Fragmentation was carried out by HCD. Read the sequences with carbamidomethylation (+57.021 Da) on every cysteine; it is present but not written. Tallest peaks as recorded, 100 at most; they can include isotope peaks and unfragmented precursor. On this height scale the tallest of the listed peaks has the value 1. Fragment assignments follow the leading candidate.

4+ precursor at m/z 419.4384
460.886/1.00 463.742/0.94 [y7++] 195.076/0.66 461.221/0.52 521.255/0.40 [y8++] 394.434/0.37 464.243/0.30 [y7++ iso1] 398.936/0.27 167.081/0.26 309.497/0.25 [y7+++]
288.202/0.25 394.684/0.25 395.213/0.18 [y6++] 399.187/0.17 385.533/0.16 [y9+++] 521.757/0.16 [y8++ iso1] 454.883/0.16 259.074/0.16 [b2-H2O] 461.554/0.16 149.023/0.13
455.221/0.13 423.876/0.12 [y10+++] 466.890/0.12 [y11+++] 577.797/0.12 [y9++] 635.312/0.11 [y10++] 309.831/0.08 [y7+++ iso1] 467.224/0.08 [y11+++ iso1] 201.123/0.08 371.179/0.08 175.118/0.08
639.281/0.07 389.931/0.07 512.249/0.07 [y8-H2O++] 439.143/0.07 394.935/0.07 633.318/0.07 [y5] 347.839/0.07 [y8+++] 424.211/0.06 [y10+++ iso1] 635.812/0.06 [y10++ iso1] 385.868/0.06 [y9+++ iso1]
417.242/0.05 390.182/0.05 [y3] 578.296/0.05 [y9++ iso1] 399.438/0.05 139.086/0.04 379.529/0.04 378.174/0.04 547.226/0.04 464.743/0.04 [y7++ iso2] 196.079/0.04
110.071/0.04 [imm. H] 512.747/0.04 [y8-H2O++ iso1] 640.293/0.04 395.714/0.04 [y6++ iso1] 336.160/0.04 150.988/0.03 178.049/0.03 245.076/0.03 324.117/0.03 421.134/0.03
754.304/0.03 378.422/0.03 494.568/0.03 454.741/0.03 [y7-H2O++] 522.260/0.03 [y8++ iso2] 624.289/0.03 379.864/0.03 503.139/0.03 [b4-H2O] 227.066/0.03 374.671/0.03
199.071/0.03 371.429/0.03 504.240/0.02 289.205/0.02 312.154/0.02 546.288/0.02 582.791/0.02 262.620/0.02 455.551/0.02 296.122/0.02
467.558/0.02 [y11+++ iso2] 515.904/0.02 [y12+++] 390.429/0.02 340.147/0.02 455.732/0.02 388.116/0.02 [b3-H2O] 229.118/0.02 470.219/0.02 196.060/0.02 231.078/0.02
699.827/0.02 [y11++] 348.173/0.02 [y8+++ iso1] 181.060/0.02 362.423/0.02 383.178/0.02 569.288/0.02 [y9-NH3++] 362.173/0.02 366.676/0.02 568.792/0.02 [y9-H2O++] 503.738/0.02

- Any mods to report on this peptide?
  Yes. Mods: oxidation on M2.

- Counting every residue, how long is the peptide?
  Residue count: 13.

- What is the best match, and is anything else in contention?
  EM(ox)EDIDHRRSEEL - almost certain, 98%

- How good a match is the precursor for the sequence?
  We calculate m/z 419.4402, so the error is -4.2 ppm.